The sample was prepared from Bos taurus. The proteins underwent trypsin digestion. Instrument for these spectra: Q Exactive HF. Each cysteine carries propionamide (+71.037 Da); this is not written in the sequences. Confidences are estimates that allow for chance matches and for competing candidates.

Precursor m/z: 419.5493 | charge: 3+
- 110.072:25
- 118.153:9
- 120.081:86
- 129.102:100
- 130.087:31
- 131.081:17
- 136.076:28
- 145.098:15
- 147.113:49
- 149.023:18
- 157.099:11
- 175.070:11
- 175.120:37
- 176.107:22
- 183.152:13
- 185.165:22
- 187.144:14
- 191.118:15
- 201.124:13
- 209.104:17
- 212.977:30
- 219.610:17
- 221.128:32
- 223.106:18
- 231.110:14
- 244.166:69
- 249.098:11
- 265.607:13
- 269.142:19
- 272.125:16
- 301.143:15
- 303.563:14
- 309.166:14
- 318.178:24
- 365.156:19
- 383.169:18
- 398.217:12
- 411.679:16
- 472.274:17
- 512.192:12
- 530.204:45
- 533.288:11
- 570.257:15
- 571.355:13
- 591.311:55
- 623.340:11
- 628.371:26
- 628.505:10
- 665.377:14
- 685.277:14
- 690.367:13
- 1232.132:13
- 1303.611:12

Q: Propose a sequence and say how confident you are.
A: AHSSM[Oxidation]VGVN[Deamidated]LPK, probability 0.95

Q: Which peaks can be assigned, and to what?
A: 110.072 Imm-H | 129.102 y1-H2O | 130.087 y1-NH3 | 147.113 y1 | 209.104 b2 | 244.166 y2 | 265.607 b5²⁺ | 272.125 int(GVN[Deamidated]) | 365.156 b4-H2O | 383.169 b4 | 398.217 precursor-CH4SO³⁺ | 472.274 y4 | 512.192 b5-H2O | 530.204 b5 | 571.355 y5 | 628.371 y6

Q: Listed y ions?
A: y1, y2, y4, y5 and y6.